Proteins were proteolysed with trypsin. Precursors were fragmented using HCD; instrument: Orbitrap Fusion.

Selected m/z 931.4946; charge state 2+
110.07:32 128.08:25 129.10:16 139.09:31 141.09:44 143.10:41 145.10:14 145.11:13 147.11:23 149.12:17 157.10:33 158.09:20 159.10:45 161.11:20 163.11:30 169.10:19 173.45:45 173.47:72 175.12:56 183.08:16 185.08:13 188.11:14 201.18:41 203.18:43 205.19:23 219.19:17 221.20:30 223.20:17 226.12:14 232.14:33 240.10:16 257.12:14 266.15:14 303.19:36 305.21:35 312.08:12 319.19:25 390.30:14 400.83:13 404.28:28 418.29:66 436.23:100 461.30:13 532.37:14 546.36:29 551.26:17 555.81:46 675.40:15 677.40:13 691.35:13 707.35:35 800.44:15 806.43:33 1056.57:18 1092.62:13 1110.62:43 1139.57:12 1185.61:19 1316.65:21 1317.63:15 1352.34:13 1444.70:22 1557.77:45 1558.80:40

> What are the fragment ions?
175.12,y1
800.44,y6
1056.57,y8
1185.61,y9
1316.65,y10
1444.70,y11
418.29,b1
546.36,b2
677.40,b3
806.43,b4
158.09,y1-NH3
390.30,a1

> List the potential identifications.
[iTRAQ8plex]-LQMEQQQQLQQR
Estimated confidence: 0.99

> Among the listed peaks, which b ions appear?
b1, b2, b3 and b4.